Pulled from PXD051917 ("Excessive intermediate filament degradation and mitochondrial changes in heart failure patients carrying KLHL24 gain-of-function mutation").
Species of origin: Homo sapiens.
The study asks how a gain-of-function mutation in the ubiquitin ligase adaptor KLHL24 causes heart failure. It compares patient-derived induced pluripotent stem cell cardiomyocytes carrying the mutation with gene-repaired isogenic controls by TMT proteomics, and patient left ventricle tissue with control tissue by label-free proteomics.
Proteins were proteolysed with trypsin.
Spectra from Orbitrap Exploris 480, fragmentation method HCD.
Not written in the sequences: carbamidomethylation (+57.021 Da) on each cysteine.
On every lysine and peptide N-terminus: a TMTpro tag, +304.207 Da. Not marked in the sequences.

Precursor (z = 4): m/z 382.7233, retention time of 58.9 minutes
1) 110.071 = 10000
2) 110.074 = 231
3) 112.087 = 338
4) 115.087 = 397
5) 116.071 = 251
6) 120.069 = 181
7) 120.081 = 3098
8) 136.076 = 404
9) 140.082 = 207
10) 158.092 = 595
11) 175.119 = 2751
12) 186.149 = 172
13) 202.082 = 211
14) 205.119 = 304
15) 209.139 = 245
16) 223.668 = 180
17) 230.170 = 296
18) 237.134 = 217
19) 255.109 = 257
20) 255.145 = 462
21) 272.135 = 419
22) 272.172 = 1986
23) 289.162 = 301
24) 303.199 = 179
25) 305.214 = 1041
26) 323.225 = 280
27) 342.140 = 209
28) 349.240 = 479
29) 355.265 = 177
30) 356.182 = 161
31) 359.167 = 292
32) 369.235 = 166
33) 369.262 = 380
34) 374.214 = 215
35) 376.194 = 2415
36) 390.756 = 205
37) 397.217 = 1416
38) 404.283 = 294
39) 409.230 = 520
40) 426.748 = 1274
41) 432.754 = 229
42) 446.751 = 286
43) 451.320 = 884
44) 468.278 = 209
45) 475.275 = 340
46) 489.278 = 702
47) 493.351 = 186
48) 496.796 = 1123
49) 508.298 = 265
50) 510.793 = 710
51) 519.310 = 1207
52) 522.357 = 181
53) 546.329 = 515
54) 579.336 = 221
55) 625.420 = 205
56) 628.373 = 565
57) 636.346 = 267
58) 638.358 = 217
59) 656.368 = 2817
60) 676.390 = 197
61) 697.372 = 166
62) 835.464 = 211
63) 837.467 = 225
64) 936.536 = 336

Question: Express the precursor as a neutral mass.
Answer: Computed: 1526.864 Da. Method: (m/z − 1.00728) × 4.

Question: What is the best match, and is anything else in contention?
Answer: YLRDPAVHPR - 0.99

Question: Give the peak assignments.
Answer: y1 (175.119), y2 (272.172), y3 (409.230), y3^2+ (205.119), y4 (508.298), y5 (579.336), y6 (676.390), b1 (468.278), b3^2+ (369.235), b4^2+ (426.748), b5^2+ (475.275), b6^2+ (510.793), y1-17 (158.092), y2-17 (255.145), b4-17 (835.464), internal-VH-28 (209.139), internal-VH (237.134), internal-RD (272.135), immonium H (110.071), immonium R-17 (112.087), immonium Y (136.076), cleaved tag (305.214)

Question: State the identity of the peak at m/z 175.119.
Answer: The ion observed at m/z 175.119 is y1. It represents the last residue (R), charge 1+.

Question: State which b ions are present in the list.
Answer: b1, b3, b4, b5 and b6.